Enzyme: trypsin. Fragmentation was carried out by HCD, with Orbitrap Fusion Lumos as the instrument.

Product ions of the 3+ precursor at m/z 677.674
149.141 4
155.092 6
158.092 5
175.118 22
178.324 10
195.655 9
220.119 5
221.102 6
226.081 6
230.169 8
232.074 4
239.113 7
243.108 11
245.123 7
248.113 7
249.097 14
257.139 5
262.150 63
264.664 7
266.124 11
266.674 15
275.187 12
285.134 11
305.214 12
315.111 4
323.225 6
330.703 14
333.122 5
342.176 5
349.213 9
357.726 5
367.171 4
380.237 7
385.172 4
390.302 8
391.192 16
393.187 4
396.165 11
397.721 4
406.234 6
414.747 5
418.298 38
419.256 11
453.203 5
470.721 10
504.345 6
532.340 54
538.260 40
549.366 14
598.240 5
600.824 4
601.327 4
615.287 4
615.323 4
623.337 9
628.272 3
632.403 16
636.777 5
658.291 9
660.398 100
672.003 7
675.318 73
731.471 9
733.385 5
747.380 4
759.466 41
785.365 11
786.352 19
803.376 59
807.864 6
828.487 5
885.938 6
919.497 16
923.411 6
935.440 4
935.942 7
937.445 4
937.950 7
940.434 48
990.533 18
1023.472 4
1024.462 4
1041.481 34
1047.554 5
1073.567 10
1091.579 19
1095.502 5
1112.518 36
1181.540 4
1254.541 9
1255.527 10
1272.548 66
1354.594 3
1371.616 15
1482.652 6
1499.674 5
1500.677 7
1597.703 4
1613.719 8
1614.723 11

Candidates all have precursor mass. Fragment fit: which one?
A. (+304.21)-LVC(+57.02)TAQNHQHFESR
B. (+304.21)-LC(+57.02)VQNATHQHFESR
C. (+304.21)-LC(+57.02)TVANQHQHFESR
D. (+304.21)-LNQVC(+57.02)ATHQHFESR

D, sequence (+304.21)-LNQVC(+57.02)ATHQHFESR. The number of matched b and y ions is 12 for A, 16 for B, 12 for C and 23 for D.

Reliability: confident, 99%
Annotation: 158.092: y1-NH3+, 175.118: y1+, 221.102: TH-H2O internal, 232.074: C(+57.02)A internal, 239.113: TH internal, 243.108: NQ internal, 245.123: y2-NH3+, 257.139: HF-CO internal, 262.150: y2+, 266.124: HQ internal, 285.134: HF internal, 305.214: intact tag, 315.111: C(+57.02)AT-H2O internal, 333.122: C(+57.02)AT internal, 342.176: NQV internal, 367.171: THQ internal, 390.302: a1+, 391.192: y3+, 393.187: y6-H2O++, 418.298: b1+, 470.721: y7++, 504.345: a2+, 532.340: b2+, 538.260: y4+, 632.403: a3+, 636.777: y10++, 658.291: y5-NH3+, 660.398: b3+, 672.003: p-NH3+++, 675.318: y5+, 731.471: a4+, 747.380: b10++, 759.466: b4+, 785.365: y6-H2O+, 786.352: y6-NH3+, 803.376: y6+, 919.497: b5+, 923.411: y7-NH3+, 940.434: y7+, 990.533: b6+, 1023.472: y8-H2O+, 1024.462: y8-NH3+, 1041.481: y8+, 1073.567: b7-H2O+, 1091.579: b7+, 1095.502: y9-NH3+, 1112.518: y9+, 1254.541: y10-H2O+, 1255.527: y10-NH3+, 1272.548: y10+, 1354.594: y11-NH3+, 1371.616: y11+, 1482.652: y12-NH3+, 1499.674: y12+, 1500.677: y12+ 13C, 1613.719: y13+, 1614.723: y13+ 13C